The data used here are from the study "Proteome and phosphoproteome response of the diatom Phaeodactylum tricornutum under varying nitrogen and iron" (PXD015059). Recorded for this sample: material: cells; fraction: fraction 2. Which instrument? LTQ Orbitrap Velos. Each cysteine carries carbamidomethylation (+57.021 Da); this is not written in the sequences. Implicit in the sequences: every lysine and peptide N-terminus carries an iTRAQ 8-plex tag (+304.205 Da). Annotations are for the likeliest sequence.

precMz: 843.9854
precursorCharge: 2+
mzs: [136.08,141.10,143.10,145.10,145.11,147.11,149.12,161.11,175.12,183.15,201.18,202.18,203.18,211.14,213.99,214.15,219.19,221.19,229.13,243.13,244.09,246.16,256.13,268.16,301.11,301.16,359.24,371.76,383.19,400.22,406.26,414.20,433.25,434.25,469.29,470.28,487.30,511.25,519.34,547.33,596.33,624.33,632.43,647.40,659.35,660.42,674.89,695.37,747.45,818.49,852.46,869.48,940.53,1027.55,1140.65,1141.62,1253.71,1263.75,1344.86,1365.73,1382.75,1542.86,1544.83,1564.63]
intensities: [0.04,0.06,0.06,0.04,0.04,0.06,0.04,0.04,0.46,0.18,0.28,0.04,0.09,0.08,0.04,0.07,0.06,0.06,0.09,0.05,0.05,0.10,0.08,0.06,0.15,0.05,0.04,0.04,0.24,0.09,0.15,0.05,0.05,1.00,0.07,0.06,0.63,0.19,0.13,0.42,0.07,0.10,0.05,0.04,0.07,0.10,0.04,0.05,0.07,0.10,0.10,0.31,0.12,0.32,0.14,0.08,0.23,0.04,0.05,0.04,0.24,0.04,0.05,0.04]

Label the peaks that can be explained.
175.12	y1
183.15	internal PI-CO
211.14	internal PI
229.13	y2-NH3
244.09	internal DQ
246.16	y2
256.13	internal SAP
268.16	internal PIG
301.11	internal GDQ
359.24	y3
383.19	internal PIGD
406.26	a1
414.20	internal IGDQ
434.25	b1
469.29	y4-H2O
470.28	y4-NH3
487.30	y4
511.25	internal PIGDQ
519.34	a2
547.33	b2
624.33	internal PIGDQI
632.43	a3
659.35	y6
660.42	b3
747.45	b4
818.49	b5
852.46	y8-NH3
869.48	y8
940.53	y9
1027.55	y10
1140.65	y11
1253.71	y12

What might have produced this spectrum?
1. ELISAPIGDQIAR [0.99]

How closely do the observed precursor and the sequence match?
Calc. m/z 843.9882, error -3.3 ppm.